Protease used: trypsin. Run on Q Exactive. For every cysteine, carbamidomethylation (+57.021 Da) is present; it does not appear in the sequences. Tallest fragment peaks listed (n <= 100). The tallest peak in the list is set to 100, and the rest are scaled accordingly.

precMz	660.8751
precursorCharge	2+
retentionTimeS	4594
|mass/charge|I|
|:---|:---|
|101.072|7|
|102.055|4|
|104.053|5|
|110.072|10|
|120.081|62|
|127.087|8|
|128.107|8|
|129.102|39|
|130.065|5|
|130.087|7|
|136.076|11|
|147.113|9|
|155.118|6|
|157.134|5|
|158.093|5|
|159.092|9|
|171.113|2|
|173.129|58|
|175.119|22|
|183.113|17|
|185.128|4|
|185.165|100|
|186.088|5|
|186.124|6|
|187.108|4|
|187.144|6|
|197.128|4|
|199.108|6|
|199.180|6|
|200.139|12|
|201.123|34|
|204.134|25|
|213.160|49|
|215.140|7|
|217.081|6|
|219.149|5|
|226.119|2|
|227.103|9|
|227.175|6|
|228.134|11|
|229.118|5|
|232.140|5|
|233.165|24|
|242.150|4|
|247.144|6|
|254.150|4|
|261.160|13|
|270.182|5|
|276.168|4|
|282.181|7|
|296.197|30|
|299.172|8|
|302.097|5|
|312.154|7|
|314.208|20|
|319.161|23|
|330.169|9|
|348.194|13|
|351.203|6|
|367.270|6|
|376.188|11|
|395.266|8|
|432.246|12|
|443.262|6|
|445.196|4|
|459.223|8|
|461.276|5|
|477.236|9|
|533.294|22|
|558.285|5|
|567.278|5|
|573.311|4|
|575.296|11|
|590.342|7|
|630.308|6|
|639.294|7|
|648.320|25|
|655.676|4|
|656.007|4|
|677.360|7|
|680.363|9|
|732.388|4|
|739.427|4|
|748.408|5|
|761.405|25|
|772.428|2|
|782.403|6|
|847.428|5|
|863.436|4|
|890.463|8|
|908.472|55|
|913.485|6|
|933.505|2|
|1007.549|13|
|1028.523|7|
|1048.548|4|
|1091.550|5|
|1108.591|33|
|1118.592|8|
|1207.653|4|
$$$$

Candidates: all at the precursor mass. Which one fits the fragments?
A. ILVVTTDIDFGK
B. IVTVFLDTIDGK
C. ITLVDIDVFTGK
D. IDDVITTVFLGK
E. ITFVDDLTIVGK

B - IVTVFLDTIDGK. Number of matched b and y ions: 5 for A, 13 for B, 4 for C, 4 for D and 5 for E.

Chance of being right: 0.99
What each peak is: 120.081 -> imm. F | 129.102 -> y1-H2O | 130.087 -> y1-NH3 | 147.113 -> y1 | 173.129 -> int(VT-CO) | 183.113 -> int(VT-H2O) | 185.165 -> a2 | 186.124 -> y2-H2O | 187.108 -> y2-NH3 | 187.144 -> int(TI-CO) | 197.128 -> int(TI-H2O) | 201.123 -> int(VT) | 204.134 -> y2 | 213.160 -> b2 | 215.140 -> int(TI) | 217.081 -> int(DT) | 219.149 -> int(VF-CO) | 229.118 -> int(LD) | 233.165 -> int(FL-CO) | 247.144 -> int(VF) | 261.160 -> int(FL) | 296.197 -> b3-H2O | 312.154 -> int(LDT-H2O) | 314.208 -> b3 | 319.161 -> y3 | 330.169 -> int(LDT) | 348.194 -> int(TVF) | 376.188 -> int(FLD) | 395.266 -> b4-H2O | 432.246 -> y4 | 445.196 -> int(DTID) | 461.276 -> int(TVFL) | 477.236 -> int(FLDT) | 533.294 -> y5 | 630.308 -> y6-H2O | 648.320 -> y6 | 761.405 -> y7 | 890.463 -> y8-H2O | 908.472 -> y8 | 1007.549 -> y9 | 1108.591 -> y10 | 1207.653 -> y11